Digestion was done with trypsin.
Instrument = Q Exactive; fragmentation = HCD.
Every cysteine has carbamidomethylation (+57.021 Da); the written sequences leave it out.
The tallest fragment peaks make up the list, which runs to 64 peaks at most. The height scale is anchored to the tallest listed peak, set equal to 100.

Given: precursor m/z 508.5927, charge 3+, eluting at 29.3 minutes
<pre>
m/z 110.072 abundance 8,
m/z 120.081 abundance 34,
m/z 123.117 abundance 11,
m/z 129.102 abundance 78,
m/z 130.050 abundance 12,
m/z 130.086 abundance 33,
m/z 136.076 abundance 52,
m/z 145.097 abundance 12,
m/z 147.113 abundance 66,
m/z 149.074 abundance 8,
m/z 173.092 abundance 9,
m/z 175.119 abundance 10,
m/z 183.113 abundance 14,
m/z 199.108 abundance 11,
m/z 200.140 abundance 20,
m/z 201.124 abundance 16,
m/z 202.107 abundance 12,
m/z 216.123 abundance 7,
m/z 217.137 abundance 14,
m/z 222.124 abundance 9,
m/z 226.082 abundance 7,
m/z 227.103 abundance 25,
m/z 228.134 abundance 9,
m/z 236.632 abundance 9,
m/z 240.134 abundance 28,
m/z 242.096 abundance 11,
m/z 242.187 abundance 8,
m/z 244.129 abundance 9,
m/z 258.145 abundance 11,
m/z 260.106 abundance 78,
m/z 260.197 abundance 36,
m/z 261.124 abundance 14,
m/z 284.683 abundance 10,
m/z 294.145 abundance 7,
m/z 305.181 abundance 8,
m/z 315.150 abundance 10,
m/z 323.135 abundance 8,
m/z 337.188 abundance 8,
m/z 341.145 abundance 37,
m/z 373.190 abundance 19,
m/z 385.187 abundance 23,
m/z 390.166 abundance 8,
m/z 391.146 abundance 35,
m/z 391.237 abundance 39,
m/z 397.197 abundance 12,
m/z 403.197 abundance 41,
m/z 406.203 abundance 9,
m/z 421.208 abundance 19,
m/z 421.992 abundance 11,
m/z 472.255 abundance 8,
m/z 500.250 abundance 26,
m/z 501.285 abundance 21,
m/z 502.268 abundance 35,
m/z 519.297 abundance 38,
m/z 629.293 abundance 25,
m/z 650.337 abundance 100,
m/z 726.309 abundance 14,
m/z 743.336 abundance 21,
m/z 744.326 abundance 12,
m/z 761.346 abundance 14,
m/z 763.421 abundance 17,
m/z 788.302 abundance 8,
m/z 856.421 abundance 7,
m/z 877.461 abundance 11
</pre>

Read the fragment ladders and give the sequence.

Neutral precursor mass: 1522.756 Da, from m/z 508.5927 at charge 3+.

Starting from water plus a proton (19.018), the y series reads from the C-terminus:
y1 147.113: +128.095 = K
y2 260.197: +113.084 = L/I
y3 391.237: +131.040 = M
y4 519.297: +128.060 = Q
y5 650.337: +131.040 = M
y6 763.421: +113.084 = L/I
y7 877.461: +114.040 = N
Whole peptide (MH+) minus the last y ion: 646.30 = a gap, left open

b ladder (N-terminus first), start = proton (1.007):
b2 258.145: +257.138 = tentatively E + K, or R + T, order unknown
b3 421.208: +163.063 = Y
b 761.346: +340.138 = a gap, left open

Given the precursor mass, the b ion at 421.208 and the y ion at 877.461 break bonds that are 226.10 apart: tentatively E + P, order unknown

These steps get as far as [257.138]Y[226.10]NLMQMLK, leaving the gaps open. Any L could be I.

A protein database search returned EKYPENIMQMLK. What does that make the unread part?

- EK: calculated 257.138, observed 257.138
- PE: calculated 226.095, observed 226.10
Total: 1522.752 Da calculated, 1522.756 Da from the precursor.

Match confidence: confident, 99%
Peak assignments: 650.337 y5, 129.102 y1-H2O, 260.106 internal MQ, 147.113 y1, 136.076 Y immonium, 403.197 b3-H2O, 391.237 y3, 519.297 y4, 341.145 internal PEN, 260.197 y2, 391.146 internal MQM, 502.268 y4-NH3, 130.086 y1-NH3, 240.134 b2-H2O, 500.250 b4-H2O, 629.293 b5-H2O, 227.103 internal PE, 743.336 b6-H2O, 501.285 y4-H2O, 200.140 internal NI-CO, 421.208 b3, 373.190 internal IMQ, 763.421 y6, 761.346 b6, 261.124 internal YP, 744.326 b6-NH3, 877.461 y7, 199.108 internal PE-CO, 258.145 b2, 315.150 b5-H2O 2+, 228.134 internal NI, 242.187 y2-H2O, 390.166 internal YPE, 323.135 internal PEN-H2O, 856.421 b7-H2O